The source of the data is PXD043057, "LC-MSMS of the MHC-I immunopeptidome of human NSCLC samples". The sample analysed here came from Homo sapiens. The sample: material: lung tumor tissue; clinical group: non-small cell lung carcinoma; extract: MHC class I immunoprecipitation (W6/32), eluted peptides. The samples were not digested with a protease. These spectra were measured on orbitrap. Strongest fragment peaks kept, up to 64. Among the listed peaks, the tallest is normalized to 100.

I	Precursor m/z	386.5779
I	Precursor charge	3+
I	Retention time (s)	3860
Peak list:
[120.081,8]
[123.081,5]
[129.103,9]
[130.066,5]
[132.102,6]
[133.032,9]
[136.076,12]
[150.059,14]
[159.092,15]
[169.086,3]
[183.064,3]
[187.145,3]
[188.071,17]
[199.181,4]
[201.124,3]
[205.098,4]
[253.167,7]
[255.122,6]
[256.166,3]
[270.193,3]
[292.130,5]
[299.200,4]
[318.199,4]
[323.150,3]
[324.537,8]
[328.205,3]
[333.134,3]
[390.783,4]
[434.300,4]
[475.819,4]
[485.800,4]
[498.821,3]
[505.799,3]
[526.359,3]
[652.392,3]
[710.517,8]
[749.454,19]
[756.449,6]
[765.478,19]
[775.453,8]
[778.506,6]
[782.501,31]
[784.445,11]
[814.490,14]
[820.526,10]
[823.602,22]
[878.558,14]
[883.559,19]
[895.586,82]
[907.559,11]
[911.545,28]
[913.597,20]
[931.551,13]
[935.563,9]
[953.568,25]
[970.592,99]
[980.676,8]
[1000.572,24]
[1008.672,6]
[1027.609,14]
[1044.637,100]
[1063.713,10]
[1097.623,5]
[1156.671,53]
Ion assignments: y1 at 150.059, y6 at 775.453, y7 at 931.551, y8 at 1044.637, b6^2 at 390.783, b7 at 895.586, b8 at 1008.672, y8-NH3 at 1027.609, b7-NH3 at 878.558, a2 at 199.181, a8 at 980.676
Possible sequences: {"LLRIKRDIM": "99%"}
Calculated mass: 1156.7114 Da
Mass error: +0.4 ppm
Cleavages seen: 6 of 8
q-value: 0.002
Taxon: Homo sapiens
Measured neutral mass: 1156.712 Da